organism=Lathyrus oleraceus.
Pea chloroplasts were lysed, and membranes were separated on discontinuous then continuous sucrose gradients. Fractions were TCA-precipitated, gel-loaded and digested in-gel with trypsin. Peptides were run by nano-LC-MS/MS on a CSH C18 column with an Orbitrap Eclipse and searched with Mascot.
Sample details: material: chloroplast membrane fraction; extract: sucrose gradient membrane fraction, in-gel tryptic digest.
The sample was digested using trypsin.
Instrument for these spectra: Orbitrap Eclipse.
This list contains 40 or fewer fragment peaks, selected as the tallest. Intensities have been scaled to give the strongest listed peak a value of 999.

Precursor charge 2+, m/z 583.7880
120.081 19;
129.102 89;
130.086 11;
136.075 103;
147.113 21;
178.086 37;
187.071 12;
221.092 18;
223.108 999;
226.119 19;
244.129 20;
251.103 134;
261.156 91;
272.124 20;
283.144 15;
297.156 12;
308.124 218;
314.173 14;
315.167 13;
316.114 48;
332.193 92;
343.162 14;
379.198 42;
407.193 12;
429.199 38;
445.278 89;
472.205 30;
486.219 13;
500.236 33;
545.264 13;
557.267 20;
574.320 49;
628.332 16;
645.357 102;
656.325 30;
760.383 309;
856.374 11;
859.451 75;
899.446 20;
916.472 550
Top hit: SYGVDAELANK [confident]
Modified residues: none | Formula: C50H79N13O19 | Monoisotopic mass: 1165.5615 Da | Error: -0.1 ppm | Bonds covered: 9 of 10 | Taxon: Pisum sativum | Measured neutral mass: 1165.561 Da
Labelled peaks:
120.081 19 ?;
129.102 89 y1-H2O;
130.086 11 y1-NH3;
136.075 103 imm. Y;
147.113 21 y1;
178.086 37 ?;
187.071 12 int DA;
221.092 18 int YG;
223.108 999 a2;
226.119 19 ?;
244.129 20 y2-NH3;
251.103 134 b2;
261.156 91 y2;
272.124 20 int GVD;
283.144 15 ?;
297.156 12 ?;
308.124 218 b3;
314.173 14 int AEL;
315.167 13 y3-NH3;
316.114 48 int DAE;
332.193 92 y3;
343.162 14 int GVDA;
379.198 42 a4;
407.193 12 b4;
429.199 38 int DAEL;
445.278 89 y4;
472.205 30 ?;
486.219 13 ?;
500.236 33 ?;
545.264 13 ?;
557.267 20 ?;
574.320 49 y5;
628.332 16 y6-NH3;
645.357 102 y6;
656.325 30 ?;
760.383 309 y7;
856.374 11 ?;
859.451 75 y8;
899.446 20 y9-NH3;
916.472 550 y9